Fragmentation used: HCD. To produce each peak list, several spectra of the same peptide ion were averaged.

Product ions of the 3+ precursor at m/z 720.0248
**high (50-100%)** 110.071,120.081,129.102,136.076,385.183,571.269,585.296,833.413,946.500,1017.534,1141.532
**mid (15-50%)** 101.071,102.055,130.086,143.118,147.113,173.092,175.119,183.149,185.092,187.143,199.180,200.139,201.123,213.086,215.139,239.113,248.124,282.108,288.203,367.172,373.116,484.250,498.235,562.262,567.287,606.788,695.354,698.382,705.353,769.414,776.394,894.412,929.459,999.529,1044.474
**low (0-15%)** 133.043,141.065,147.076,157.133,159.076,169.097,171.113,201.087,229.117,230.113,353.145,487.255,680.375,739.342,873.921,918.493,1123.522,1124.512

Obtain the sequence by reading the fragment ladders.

Precursor record: m/z 720.0248 | charge 3+ | neutral mass 2157.053 Da.

y series, C-terminal end first, starting from the mass of water plus a proton (19.018):
y1 147.076: +128.058 = Q
y2 248.124: +101.048 = T
y3 385.183: +137.059 = H
y4 484.250: +99.067 = V
y5 585.296: +101.046 = T
y6 698.382: +113.086 = L/I
y7 769.414: +71.032 = A
y(n) 929.459: +160.045 = a gap (could be C + G, in either order)
y(n) 1044.474: +115.015 = D
y(n) 1141.532: +97.058 = P
Last y -> MH+ (whole peptide): 1016.53 = a gap, not read here

b ions in order from the N-terminus, measured from a proton (1.007):
b(n) 487.255: +486.248 = a gap, not read here
b(n) 705.353: +218.098 = a gap (could be A + F, in either order)
b(n) 776.394: +71.041 = A
b(n) 833.413: +57.019 = G
b(n) 946.500: +113.087 = L/I
b(n) 1017.534: +71.034 = A

Together the steps give [gap 486.248][gap 218.098]AGLAPD[gap 160.045]ALTVHTQ, with each open stretch written as its mass. Mass does not tell L from I, so L stands for either.

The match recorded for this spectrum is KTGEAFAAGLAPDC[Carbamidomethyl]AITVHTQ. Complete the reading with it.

The gap of 486.248 is KTGEA, calculated 486.244.
The gap of 218.098 is FA, calculated 218.106.
The gap of 160.045 is C[Carbamidomethyl], calculated 160.031.
Its calculated mass is 2157.052 Da, and the precursor gives 2157.053.

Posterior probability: 99%
Fragment ions:
mz,ion
101.07,imm(Q)
102.06,imm(E)
110.07,imm(H)
120.08,imm(F)
133.04,imm(C(cam))
141.07,internal-TG-H2O
143.12,internal-GL-CO
147.08,y1
159.08,internal-TG
169.10,internal-AP
171.11,internal-GL
173.09,internal-EA-CO
185.09,internal-PD-CO
187.14,internal-IT-CO
201.09,internal-EA
201.12,internal-TV
213.09,internal-PD
215.14,internal-IT
230.11,y2-H2O
239.11,internal-HT
248.12,y2
367.17,y3-H2O
373.12,internal-PDC[Carbamidomethyl]
385.18,y3
484.25,y4
487.26,b5
562.26,y10-H2O^2
567.29,y5-H2O
571.27,y10^2
585.30,y5
606.79,y11^2
680.38,y6-H2O
698.38,y6
705.35,b7
769.41,y7
776.39,b8
833.41,b9
918.49,a10
929.46,y8
946.50,b10
999.53,b11-H2O
1017.53,b11
1044.47,y9
1123.52,y10-H2O
1124.51,y10-NH3
1141.53,y10